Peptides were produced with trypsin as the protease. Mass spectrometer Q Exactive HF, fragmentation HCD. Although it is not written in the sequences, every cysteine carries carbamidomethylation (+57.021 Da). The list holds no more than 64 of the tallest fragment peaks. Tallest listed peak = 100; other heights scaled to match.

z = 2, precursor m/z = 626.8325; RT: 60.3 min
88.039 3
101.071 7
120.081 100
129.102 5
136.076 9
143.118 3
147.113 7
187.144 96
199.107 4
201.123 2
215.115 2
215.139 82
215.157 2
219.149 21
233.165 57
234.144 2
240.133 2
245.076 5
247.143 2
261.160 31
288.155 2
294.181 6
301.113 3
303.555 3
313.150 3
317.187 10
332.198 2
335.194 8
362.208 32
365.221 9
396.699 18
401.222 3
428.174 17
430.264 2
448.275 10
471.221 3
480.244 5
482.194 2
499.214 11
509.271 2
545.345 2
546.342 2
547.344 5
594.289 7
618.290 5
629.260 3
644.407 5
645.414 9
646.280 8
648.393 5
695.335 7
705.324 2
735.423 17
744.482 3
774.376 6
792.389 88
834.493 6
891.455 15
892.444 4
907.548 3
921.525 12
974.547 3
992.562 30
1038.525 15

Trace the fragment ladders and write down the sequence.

A neutral mass of 1251.650 Da follows from the precursor at m/z 626.8325 with charge 2+.

Take water plus a proton (19.018) as the start and read the y series from the C-terminus:
y1 147.113: +128.095 = K
y2 294.181: +147.068 = F
y3 365.221: +71.040 = A
y4 480.244: +115.023 = D
y5 594.289: +114.045 = N
y6 695.335: +101.046 = T
y7 792.389: +97.054 = P
y8 891.455: +99.066 = V
y9 1038.525: +147.070 = F
Beyond the last y ion, up to the whole peptide (MH+): 214.13 = possibly L/I + T (order not shown)

b-ion series, N-terminus onward, starting at 1.007 (a proton):
b2 215.139: +214.132 = possibly L/I + T (order not shown)
b3 362.208: +147.069 = F

Reading, N- to C-terminus: {214.132}FVPTNDAFK (unresolved stretches are given as masses).

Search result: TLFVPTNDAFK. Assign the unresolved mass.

214.132 Da is TL, whose residues add up to 214.132.
The peptide's calculated mass is 1251.650 Da.

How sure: almost certain, 99%
Peak annotations: 88.04 [imm. D], 120.08 [imm. F], 129.10 [y1-H2O+], 147.11 [y1+], 187.14 [a2+], 199.11 [internal PT], 215.14 [b2+], 219.15 [internal FV-CO], 233.17 [internal LF-CO], 247.14 [internal FV], 261.16 [internal LF], 294.18 [y2+], 301.11 [internal NDA], 313.15 [internal PTN], 362.21 [b3+], 365.22 [y3+], 396.70 [y7++], 428.17 [internal PTND], 480.24 [y4+], 499.21 [internal PTNDA], 594.29 [y5+], 646.28 [internal PTNDAF], 695.34 [y6+], 774.38 [y7-H2O+], 792.39 [y7+], 891.46 [y8+], 1038.53 [y9+]